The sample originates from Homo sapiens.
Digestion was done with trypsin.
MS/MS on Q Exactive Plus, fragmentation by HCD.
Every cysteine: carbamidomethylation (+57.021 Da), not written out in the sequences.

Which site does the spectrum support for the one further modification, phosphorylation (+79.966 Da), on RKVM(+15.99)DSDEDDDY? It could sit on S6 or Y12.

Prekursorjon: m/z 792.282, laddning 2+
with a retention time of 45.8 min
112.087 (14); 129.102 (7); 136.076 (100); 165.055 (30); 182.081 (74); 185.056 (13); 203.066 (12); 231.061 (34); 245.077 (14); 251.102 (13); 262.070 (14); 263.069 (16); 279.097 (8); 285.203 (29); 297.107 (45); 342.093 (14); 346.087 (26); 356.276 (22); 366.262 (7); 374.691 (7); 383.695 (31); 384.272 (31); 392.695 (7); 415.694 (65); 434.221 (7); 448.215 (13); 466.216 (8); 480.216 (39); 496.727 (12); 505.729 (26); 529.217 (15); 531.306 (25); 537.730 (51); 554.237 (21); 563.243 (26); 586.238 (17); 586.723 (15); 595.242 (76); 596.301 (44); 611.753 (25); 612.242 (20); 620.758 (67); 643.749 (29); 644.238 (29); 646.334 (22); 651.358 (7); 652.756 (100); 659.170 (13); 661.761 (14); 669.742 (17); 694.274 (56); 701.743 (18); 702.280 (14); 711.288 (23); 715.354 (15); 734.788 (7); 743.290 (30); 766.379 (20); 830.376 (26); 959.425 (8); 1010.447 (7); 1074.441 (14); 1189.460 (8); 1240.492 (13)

The site of modification is S6; the peptide is RKVM(+15.99)DS(+79.97)DEDDDY. Fits S6, not Y12: y1 at 182.081, y2 at 297.107 and b10++ at 644.238.

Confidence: very high
Identified fragments:
112.087  imm(R-NH3)
136.076  imm(Y)
182.081  y1
203.066  internal DD-CO
231.061  internal DD
245.077  internal DE
263.069  internal M(+15.99)D
279.097  y2-H2O
285.203  b2
297.107  y2
346.087  internal DDD
356.276  a3
366.262  b3-H2O
384.272  b3
415.694  b7-H3PO4++
480.216  b8-H3PO4++
531.306  b4
537.730  b9-H3PO4++
586.723  b9++
595.242  b10-H3PO4++
644.238  b10++
646.334  b5
652.756  b11-H3PO4++
701.743  b11++
715.354  b6-H3PO4
743.290  parent-H3PO4++
830.376  b7-H3PO4
959.425  b8-H3PO4
1074.441  b9-H3PO4